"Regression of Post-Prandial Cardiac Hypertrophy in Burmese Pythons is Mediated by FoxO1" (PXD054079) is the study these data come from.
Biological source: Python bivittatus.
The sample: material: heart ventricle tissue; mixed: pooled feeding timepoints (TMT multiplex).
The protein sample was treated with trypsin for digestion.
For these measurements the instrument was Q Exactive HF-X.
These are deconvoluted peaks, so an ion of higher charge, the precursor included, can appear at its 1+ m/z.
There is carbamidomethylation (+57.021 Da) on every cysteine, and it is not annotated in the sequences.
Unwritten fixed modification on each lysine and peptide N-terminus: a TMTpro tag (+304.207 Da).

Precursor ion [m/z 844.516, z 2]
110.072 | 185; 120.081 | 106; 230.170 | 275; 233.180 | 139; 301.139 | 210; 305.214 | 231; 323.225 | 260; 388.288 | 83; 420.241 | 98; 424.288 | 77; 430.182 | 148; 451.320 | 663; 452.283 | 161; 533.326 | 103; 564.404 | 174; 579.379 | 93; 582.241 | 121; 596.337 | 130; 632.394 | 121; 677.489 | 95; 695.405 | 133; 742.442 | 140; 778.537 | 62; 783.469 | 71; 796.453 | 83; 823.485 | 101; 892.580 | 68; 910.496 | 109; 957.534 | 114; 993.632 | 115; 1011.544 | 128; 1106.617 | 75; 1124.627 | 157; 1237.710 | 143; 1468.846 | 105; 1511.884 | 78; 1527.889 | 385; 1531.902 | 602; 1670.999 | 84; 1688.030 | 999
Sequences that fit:
#1 FGSVTNTLLK (99%)
Modifications: only the fixed ones; Bonds covered: 8 of 9; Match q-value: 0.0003; Neutral mass: 1687.017 Da; Residues the ladder does not order: G2-S3
Fragment matches: 1688.030 p, 451.320 y1, 305.214 whole tag, 564.404 y2, 452.283 b1, 1124.627 b8, 1237.710 b9, 695.405 b4, 596.337 b3, 1011.544 b7, 993.632 y6, 910.496 b6, 120.081 imm(F), 677.489 y3, 796.453 b5, 424.288 a1, 1106.617 b8-H2O, 892.580 y5, 778.537 y4